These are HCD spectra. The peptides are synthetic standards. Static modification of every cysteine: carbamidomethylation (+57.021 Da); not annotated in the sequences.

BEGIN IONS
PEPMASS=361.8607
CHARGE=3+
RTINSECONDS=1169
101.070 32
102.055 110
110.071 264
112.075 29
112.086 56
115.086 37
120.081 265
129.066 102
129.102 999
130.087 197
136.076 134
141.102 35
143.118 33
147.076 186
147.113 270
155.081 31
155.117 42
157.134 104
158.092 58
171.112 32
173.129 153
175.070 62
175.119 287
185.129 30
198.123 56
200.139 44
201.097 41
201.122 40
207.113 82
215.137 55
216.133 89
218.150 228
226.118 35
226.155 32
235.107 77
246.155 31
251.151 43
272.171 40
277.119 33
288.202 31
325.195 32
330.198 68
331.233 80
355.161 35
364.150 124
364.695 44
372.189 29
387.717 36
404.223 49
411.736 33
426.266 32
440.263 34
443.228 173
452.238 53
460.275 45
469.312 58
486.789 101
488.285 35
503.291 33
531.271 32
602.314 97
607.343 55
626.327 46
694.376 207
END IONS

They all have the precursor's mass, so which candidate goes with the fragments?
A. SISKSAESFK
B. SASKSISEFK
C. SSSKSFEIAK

C fits best.

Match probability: 99%
Fragment annotation: 102.055 = imm E; 120.081 = imm F; 129.102 = y1-H2O; 130.087 = y1-NH3; 147.076 = a2; 147.113 = y1; 175.070 = b2; 200.139 = y2-H2O; 201.122 = y2-NH3; 218.150 = y2; 331.233 = y3; 364.150 = SFE internal; 372.189 = b4-H2O; 411.736 = y7²⁺; 460.275 = y4; 607.343 = y5; 694.376 = y6